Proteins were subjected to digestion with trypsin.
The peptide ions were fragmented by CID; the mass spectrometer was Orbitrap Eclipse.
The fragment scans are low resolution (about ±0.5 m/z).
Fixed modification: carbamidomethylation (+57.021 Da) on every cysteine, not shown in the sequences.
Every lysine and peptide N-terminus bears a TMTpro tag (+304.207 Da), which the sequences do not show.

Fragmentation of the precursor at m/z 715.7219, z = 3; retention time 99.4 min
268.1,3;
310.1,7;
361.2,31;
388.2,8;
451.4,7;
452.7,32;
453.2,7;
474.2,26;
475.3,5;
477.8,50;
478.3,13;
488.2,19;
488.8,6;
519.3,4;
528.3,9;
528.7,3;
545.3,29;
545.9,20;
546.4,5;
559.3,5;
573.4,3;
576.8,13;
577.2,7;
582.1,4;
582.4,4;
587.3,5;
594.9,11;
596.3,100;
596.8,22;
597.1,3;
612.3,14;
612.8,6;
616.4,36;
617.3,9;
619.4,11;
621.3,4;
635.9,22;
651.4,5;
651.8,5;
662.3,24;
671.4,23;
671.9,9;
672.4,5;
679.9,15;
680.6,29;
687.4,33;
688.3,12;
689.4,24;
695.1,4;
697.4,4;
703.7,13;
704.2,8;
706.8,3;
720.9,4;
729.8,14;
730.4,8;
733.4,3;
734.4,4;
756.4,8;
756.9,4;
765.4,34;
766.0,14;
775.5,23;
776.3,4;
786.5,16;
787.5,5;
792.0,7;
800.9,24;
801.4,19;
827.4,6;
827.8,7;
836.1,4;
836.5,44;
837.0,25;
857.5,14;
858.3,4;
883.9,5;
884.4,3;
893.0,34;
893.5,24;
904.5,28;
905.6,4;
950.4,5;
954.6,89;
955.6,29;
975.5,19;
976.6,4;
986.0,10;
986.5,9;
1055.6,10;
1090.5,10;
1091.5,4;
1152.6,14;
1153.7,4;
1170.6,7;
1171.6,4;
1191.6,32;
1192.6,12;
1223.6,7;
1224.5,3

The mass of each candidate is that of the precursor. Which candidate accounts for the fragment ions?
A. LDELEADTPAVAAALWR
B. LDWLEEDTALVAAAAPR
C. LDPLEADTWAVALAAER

A
Matched ions (b and y): 19 for A, 3 for B and 4 for C.

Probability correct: 0.99
Annotation: 596.3 b8++; 954.6 y9; 477.8 y9++; 836.5 b14++; 616.4 y5; 893.0 b15++; 765.4 b12++; 687.4 y6; 452.7 b5++; 1191.6 b8; 361.2 y2; 680.6 b10++; 955.6 y9 isotope; 545.3 y4; 904.5 b5; 474.2 y3; 662.3 b3; 800.9 b13++; 775.5 b4; 671.4 b10-H2O++; 635.9 b9-H2O++; 975.5 b6; 786.5 y7; 857.5 y8; 612.3 y12-H2O++; 1152.6 y11-H2O; 729.8 b11++; 1192.6 b8 isotope; 688.3 y6 isotope; 1055.6 y10; 986.0 b16++; 1090.5 b7; 528.3 y10++ or y4-NH3; 617.3 y5 isotope; 756.4 b12-H2O++; 1170.6 y11; 475.3 y3 isotope; 787.5 y7 isotope; 976.6 b6 isotope; 1091.5 b7 isotope; 905.6 b5 isotope; 621.3 y12++; 776.3 b4 isotope; 1171.6 y11 isotope